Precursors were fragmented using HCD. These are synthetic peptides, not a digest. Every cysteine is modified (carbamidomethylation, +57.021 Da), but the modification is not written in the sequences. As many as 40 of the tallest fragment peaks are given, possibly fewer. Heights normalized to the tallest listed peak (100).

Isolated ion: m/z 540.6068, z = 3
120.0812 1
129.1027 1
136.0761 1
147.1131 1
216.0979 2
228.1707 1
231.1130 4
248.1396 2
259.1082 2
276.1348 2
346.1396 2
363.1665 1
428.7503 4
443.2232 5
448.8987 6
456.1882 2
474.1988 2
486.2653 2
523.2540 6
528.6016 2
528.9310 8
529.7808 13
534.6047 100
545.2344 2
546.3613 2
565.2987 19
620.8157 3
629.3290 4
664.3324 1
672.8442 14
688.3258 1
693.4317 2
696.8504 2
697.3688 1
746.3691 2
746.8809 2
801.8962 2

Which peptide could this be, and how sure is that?
QFSQASDYFSKALK
Probability: 0.99
Other contenders: none close

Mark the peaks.
147.1131 (y1+); 546.3613 (y5+); 693.4317 (y6+); 428.7503 (y7++); 486.2653 (y8++); 529.7808 (y9++); 565.2987 (y10++); 629.3290 (y11++); 672.8442 (y12++); 448.8987 (y12+++); 276.1348 (b2+); 363.1665 (b3+); 129.1027 (y1-H2O+); 620.8157 (y11-NH3++); 664.3324 (y12-NH3++); 259.1082 (b2-NH3+); 346.1396 (b3-NH3+); 474.1988 (b4-NH3+); 545.2344 (b5-NH3+); 248.1396 (a2+); 534.6047 (parent-H2O+++); 216.0979 (internal SQ); 120.0812 (immonium F); 136.0761 (immonium Y)